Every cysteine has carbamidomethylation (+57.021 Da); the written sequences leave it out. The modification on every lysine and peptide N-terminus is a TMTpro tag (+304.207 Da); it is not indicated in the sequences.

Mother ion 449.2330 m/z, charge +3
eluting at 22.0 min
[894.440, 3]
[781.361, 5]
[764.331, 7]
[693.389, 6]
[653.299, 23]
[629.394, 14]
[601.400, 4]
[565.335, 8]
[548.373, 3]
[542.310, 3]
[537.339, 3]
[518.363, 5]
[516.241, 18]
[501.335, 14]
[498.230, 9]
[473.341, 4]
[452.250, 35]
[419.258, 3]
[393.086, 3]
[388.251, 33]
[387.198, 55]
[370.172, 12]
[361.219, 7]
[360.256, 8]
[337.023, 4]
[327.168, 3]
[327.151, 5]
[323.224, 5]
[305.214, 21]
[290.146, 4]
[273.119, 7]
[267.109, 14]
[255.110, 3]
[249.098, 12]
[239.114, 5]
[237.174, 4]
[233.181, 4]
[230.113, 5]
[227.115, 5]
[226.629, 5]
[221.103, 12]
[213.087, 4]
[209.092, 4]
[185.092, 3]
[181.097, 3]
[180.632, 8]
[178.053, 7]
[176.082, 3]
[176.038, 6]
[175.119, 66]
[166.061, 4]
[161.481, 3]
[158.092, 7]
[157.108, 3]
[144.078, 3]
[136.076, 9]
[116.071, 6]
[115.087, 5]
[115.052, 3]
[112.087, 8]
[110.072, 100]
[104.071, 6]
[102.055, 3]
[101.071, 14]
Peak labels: 175.119 y1; 290.146 y2; 387.198 y3; 516.241 y4; 653.299 y5; 327.151 y5^2; 781.361 y6; 894.440 y7; 452.250 b1; 565.335 b2; 693.389 b3; 157.108 y1-H2O; 158.092 y1-NH3; 273.119 y2-NH3; 370.172 y3-NH3; 498.230 y4-H2O; 764.331 y6-NH3; 501.335 b2-CH4SO; 629.394 b3-CH4SO; 537.339 a2; 185.092 int. PD-CO; 213.087 int. PD; 239.114 int. HE-CO; 249.098 int. HE-H2O; 267.109 int. HE; 101.071 imm. Q; 102.055 imm. E; 110.072 imm. H; 112.087 imm. R-NH3; 305.214 whole tag
ID: M[Oxidation]LQHEPDR
Est. probability: 0.99
PTMs: oxidation on M1 | Chemical formula: C50[13C]7H93N15[15N]2O18S | Calculated mass: 1344.6781 Da | Intensity explained: 72% | Bonds covered: 7 of 7 | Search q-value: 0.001 | Source protein: Protein pelota homolog (PELO, Q9BRX2) | Residues whose order the peaks leave open: none

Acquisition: The biological material was derived from Homo sapiens. Experimental condition: strain: HEK293; material: cells; fraction: 2. Proteins were subjected to digestion with trypsin. Instrument: Q Exactive (fragmentation by HCD).